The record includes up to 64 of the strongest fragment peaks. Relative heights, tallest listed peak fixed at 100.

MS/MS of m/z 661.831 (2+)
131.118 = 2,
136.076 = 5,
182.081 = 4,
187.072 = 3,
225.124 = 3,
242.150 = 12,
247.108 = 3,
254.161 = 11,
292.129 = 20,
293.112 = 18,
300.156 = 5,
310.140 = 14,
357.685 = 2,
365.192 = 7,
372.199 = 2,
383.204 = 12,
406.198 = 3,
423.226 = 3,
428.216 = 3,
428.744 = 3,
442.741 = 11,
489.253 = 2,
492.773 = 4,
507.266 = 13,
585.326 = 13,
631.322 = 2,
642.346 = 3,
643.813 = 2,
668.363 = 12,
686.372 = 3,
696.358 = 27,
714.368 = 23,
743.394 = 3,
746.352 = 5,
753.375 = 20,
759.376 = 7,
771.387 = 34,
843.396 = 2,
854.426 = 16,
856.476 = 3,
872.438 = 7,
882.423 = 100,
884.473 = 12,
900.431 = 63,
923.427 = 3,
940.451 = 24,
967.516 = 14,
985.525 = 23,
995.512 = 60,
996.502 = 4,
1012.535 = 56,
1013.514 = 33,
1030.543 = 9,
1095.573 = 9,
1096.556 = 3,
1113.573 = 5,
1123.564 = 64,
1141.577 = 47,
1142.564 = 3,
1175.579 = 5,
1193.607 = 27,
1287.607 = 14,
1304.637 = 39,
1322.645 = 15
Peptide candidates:
1. EPRPPHGELQY | 0.99
PTMs: none | Molecular formula: C59H87N17O18 | Calculated mass: 1321.6415 Da | Explained intensity: 76% | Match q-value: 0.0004 | Source protein: Thymidylate synthase (TYMS, P04818) | Residues: 23-33 | Taxon: Homo sapiens | Measured neutral mass: 1321.647 Da | Residues the ladder does not order: none
Interpreted peaks:
131.118 = 2 [?],
136.076 = 5 [Y immonium],
182.081 = 4 [y(1)],
187.072 = 3 [int(GE)],
225.124 = 3 [?],
242.150 = 12 [int(LQ)],
247.108 = 3 [?],
254.161 = 11 [int(PR)],
292.129 = 20 [y(2)-H2O],
293.112 = 18 [y(2)-NH3],
300.156 = 5 [int(GEL)],
310.140 = 14 [y(2)],
357.685 = 2 [b(6)++],
365.192 = 7 [b(3)-H2O],
372.199 = 2 [?],
383.204 = 12 [b(3)],
406.198 = 3 [y(3)-NH3],
423.226 = 3 [y(3)],
428.216 = 3 [int(GELQ)],
428.744 = 3 [?],
442.741 = 11 [?],
489.253 = 2 [?],
492.773 = 4 [?],
507.266 = 13 [b(9)++],
585.326 = 13 [int(PRPPH)],
631.322 = 2 [int(PPHGEL)],
642.346 = 3 [int(PRPPHG)],
643.813 = 2 [?],
668.363 = 12 [?],
686.372 = 3 [a(6)],
696.358 = 27 [b(6)-H2O],
714.368 = 23 [b(6)],
743.394 = 3 [a(7)],
746.352 = 5 [y(6)],
753.375 = 20 [b(7)-H2O],
759.376 = 7 [?],
771.387 = 34 [b(7)],
843.396 = 2 [y(7)],
854.426 = 16 [?],
856.476 = 3 [?],
872.438 = 7 [a(8)],
882.423 = 100 [b(8)-H2O],
884.473 = 12 [?],
900.431 = 63 [b(8)],
923.427 = 3 [y(8)-NH3],
940.451 = 24 [y(8)],
967.516 = 14 [?],
985.525 = 23 [a(9)],
995.512 = 60 [b(9)-H2O],
996.502 = 4 [b(9)-NH3],
1012.535 = 56 [?],
1013.514 = 33 [b(9)],
1030.543 = 9 [?],
1095.573 = 9 [?],
1096.556 = 3 [y(9)],
1113.573 = 5 [a(10)],
1123.564 = 64 [b(10)-H2O],
1141.577 = 47 [b(10)],
1142.564 = 3 [?],
1175.579 = 5 [?],
1193.607 = 27 [y(10)],
1287.607 = 14 [?],
1304.637 = 39 [?],
1322.645 = 15 [precursor]

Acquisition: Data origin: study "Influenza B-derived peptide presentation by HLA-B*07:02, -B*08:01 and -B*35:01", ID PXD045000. Sample organism: Homo sapiens. Sample conditions: strain: C1R.B*35:01; material: B-lymphoblastoid cells; genotype: transfected with HLA-B*35:01; treatment: uninfected; extract: HLA class I peptides immunopurified with W6/32 antibody; fraction: pool 2. Take into account that no protease digestion was applied to these peptides. Data were collected on Q Exactive.